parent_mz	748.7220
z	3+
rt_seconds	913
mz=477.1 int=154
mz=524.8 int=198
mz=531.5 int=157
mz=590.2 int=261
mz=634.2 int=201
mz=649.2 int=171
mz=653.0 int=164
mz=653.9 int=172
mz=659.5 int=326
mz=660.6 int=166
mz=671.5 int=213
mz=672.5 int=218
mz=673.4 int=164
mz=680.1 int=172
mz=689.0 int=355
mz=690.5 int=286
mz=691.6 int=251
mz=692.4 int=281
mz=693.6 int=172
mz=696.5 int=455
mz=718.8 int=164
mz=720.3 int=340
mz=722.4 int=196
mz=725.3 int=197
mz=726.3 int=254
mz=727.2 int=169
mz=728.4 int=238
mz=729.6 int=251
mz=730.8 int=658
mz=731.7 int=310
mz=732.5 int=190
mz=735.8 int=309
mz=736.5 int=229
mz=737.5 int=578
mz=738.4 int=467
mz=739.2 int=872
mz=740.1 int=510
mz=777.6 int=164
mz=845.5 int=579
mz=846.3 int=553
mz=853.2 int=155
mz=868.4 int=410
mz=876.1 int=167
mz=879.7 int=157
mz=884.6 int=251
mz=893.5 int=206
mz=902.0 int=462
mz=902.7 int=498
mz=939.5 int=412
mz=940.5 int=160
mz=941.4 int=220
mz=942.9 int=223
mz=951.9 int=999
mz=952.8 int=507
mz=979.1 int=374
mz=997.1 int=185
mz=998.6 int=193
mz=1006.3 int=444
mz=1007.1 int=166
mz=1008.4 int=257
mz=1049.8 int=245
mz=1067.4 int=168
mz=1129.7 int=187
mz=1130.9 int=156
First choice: GTAIVLHLKDEQADYLNESK [99%]
Theoretical neutral mass: 2243.1434 Da | Share of listed intensity explained: 33% | Bond coverage: 14 of 19 | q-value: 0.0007 | Measured neutral mass: 2243.144 Da | Order not shown by the fragments: G1-A3, K9-D10, D14-L16
Assigned peaks: 477.1 (y4), 524.8 (b10 2+), 590.2 (y5 or b16 3+), 689.0 (b13 2+), 692.4 (b7), 720.3 (y12 2+), 845.5 (y14 2+), 868.4 (y7), 884.6 (b16 2+), 902.0 (y15 2+), 939.5 (y8), 940.5 (y8 M+1), 941.4 (b17 2+), 951.9 (y16 2+), 1006.3 (b18 2+), 1008.4 (y17 2+), 1049.8 (b19 2+), 1067.4 (y9)

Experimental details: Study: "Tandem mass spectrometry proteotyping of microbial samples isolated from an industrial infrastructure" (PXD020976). The digestion used trypsin. The mass spectrometer used for acquisition was LTQ Orbitrap. Expect fragment mass errors of up to 0.5 m/z.